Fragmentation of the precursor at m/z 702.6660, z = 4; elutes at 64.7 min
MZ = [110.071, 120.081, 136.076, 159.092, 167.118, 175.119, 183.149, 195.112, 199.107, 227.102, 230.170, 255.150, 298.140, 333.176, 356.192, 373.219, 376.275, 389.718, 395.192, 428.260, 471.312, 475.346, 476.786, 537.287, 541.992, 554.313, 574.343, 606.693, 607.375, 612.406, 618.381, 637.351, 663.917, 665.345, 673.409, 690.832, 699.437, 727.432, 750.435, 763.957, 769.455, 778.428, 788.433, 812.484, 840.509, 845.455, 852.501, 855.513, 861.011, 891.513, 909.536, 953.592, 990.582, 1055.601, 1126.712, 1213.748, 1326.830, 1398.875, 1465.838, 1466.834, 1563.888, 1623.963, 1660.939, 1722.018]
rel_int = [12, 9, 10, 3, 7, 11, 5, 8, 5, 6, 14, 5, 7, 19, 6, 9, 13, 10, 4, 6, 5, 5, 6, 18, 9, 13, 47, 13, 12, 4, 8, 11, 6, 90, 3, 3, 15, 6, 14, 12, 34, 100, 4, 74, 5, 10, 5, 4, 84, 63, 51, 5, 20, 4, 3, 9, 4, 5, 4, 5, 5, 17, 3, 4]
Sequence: (tmt)-GSYQLLVPPPEALSK(tmt)PLSVPTR
Reliability: 99%
Other contenders: none in contention
PTMs: a TMT 6/10/11-plex tag on the N-terminus and a TMT 6/10/11-plex tag on K15; Calculated mass: 2806.6362 Da; Mass error: -0.5 ppm; Matched intensity: 81%; Bond coverage: 15 of 21; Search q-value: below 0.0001; Protein match: Alanine--glyoxylate aminotransferase (Agxt, O35423); Species: Mus musculus; Precursor neutral mass: 2806.635 Da
Labelled peaks:
- 136.076: imm Y
- 167.118: int. PP-CO
- 175.119: y1
- 195.112: int. PP
- 199.107: int. PT
- 227.102: int. PE
- 230.170: cleaved tag
- 298.140: int. PEA
- 356.192: y3-NH3
- 373.219: y3
- 395.192: int. PPEA
- 537.287: b3
- 541.992: y13 3+
- 574.343: y14 3+
- 606.693: y15 3+
- 607.375: y9 2+
- 637.351: a4
- 663.917: y10 2+
- 665.345: b4
- 699.437: y11 2+
- 750.435: a5
- 763.957: y12 2+
- 769.455: y7
- 778.428: b5
- 812.484: y13 2+
- 852.501: y14-NH3 2+
- 855.513: int. PEALSK(tmt)
- 861.011: y14 2+
- 891.513: b6
- 909.536: y15 2+
- 990.582: b7
- 1126.712: y8
- 1213.748: y9
- 1326.830: y10
- 1623.963: y13

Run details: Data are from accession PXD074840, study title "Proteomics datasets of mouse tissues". The biological material was derived from Mus musculus. Experimental condition: strain: C57BL/6N; sex: male and female mixed in TMT set. Peptides were generated by digestion with trypsin. These are HCD spectra acquired on Orbitrap Exploris 240.